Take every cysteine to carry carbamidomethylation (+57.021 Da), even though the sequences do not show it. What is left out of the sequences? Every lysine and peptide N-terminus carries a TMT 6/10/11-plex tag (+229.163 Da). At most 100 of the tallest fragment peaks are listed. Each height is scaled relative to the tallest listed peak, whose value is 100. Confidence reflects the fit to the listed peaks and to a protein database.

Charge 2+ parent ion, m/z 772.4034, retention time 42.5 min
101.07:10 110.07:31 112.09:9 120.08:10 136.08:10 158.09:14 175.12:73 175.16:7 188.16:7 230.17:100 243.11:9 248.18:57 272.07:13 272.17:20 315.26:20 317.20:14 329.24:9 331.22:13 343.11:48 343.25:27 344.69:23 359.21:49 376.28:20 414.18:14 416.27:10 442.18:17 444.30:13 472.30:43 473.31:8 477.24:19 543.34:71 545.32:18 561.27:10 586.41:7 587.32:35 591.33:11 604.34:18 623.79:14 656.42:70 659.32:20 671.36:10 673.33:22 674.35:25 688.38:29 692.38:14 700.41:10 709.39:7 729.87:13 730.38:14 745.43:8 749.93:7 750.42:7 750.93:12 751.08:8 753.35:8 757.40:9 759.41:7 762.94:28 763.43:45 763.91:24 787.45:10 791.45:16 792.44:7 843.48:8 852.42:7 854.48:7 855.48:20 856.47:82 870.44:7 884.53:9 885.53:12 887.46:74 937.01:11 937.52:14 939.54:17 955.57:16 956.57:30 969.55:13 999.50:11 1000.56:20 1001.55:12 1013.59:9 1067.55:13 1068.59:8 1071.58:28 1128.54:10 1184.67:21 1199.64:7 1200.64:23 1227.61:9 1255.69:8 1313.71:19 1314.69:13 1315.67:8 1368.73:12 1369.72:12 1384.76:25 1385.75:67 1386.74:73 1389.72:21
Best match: SVEFVFESGSAR
Estimated confidence: 90%
Formula: C66[13C]4H107N16[15N]O22
Calculated monoisotopic mass: 1542.7881 Da
Explained intensity: 17%
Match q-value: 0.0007
Source protein: Mannosyl-oligosaccharide glucosidase (Mogs, O88941)
Protein positions: 328-339
Species: Rattus norvegicus
Termini: one end was not made by the enzyme
Residues whose order the peaks leave open: F6-E7, S8-A11
Annotation:
112.09 imm R-17
120.08 imm F
158.09 y1-17
175.12 y1
230.17 whole tag
317.20 b1
416.27 b2
477.24 y5
545.32 b3
692.38 b4
753.35 y7
791.45 b5
852.42 y8
999.50 y9
1067.55 b7
1128.54 y10
1227.61 y11

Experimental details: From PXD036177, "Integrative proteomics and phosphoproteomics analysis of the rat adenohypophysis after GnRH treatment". The sample material stems from Rattus norvegicus. The digest was prepared with trypsin. Fragmentation by HCD; spectra measured on Q Exactive HF.